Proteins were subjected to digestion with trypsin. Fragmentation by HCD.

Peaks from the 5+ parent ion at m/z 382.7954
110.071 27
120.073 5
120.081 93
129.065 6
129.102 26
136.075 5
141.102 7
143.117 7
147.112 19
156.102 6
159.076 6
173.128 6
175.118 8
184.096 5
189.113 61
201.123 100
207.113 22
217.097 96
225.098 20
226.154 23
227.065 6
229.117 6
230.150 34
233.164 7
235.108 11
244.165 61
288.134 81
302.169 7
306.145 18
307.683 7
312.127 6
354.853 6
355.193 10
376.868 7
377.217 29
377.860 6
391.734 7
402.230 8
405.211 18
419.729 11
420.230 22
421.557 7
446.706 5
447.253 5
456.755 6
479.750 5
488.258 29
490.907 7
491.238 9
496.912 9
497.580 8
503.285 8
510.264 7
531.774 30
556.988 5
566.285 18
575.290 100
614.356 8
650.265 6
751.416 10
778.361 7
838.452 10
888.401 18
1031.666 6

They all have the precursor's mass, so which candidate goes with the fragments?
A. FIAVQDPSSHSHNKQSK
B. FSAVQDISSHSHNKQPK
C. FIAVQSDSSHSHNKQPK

It is B, FSAVQDISSHSHNKQPK. Number of matched b and y ions: 1 for A, 15 for B and 11 for C.

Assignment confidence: very high
Marked peaks:
110.071 imm H
120.081 imm F
129.102 y1-H2O
147.112 y1
159.076 internal-SA
173.128 internal-IS-CO
201.123 internal-IS
207.113 a2
217.097 b2-H2O
225.098 internal-SH
226.154 y2-H2O
229.117 internal-DI
235.108 b2
244.165 y2
288.134 b3-H2O
306.145 b3
307.683 y5 2+
312.127 internal-SSH
354.853 y9 3+
355.193 y3-NH3
377.217 a4
405.211 b4
419.729 y7 2+
421.557 y11 3+
479.750 y8-NH3 2+
488.258 y8 2+
531.774 y9 2+
566.285 y10-H2O 2+
575.290 y10 2+
614.356 y5
751.416 y6
838.452 y7